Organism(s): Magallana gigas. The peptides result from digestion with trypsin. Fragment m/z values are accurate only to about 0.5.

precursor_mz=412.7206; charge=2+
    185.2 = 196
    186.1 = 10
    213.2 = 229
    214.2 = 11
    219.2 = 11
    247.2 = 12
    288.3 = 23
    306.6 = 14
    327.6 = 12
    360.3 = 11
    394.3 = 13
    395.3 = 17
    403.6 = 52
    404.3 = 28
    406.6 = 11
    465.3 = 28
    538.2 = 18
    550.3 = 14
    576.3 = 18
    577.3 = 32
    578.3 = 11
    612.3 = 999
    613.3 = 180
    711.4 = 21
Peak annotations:
y4	465.3
y5 +F	612.3
y6 +V	711.4
b2 +LV	213.2
y3-NH3	288.3
a2	185.2
y5 M+1	613.3
Possible peptides:
1. LVFC[Carbamidomethyl]TGK | confident, 98%
PTMs: carbamidomethylation on C4 | Calculated monoisotopic mass: 823.4262 Da | Precursor error: +0.5 ppm | Cleavages seen: 3 of 6 | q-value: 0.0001 | Observed mass: 823.427 Da